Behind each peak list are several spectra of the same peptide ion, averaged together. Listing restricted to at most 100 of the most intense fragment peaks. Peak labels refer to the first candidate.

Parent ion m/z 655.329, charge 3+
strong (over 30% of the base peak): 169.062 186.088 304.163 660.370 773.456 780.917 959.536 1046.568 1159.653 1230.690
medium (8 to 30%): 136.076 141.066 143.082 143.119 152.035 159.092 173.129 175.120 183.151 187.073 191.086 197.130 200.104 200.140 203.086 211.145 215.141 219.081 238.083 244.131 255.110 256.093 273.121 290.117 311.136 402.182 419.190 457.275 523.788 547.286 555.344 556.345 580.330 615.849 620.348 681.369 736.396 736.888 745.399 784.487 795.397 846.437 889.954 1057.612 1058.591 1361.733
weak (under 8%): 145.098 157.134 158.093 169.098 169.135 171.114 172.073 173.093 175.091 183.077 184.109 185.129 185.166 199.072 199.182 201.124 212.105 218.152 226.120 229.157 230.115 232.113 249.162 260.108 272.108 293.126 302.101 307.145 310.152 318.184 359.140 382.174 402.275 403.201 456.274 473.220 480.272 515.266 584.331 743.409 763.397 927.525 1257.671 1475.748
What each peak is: y1 at 175.120 | y2 at 304.163 | y3 at 419.190 | y4 at 547.286 | y5 at 660.370 | y6 at 773.456 | y7 at 959.536 | y7(2+) at 480.272 | y8 at 1046.568 | y8(2+) at 523.788 | y9 at 1159.653 | y9(2+) at 580.330 | y10 at 1230.690 | y10(2+) at 615.849 | y11 at 1361.733 | y11(2+) at 681.369 | y12(2+) at 745.399 | y13(2+) at 780.917 | y14(2+) at 846.437 | y15(2+) at 889.954 | b2 at 186.088 | b3 at 273.121 | y12-H2O(2+) at 736.396 | y12-NH3(2+) at 736.888 | b2-NH3 at 169.062 | b3-H2O at 255.110 | b3-NH3 at 256.093 | a2 at 158.093 | int AL-CO at 157.134 | int LS-CO at 173.129 | int MA-CO at 175.091 | int AL at 185.129 | int SM-CO at 191.086 | int AQ at 200.104 | int LS at 201.124 | int MA at 203.086 | int SM at 219.081 | int QM-CO at 232.113 | int KD at 244.131 | int QM at 260.108 | int SMA-H2O at 272.108 | int SMA at 290.117 | int AQMA at 402.182 | int MALS at 403.201 | imm W at 159.092
Leading candidate: GQSMAQMALSWLLKDER
ID confidence: 99%
Modifications: none; Chemical formula: C84H138N24O26S2; Calculated monoisotopic mass: 1962.9656 Da; Explained intensity: 69%; Bond coverage: 15 of 16

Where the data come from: Derived from Escherichia coli. Fragmentation: HCD.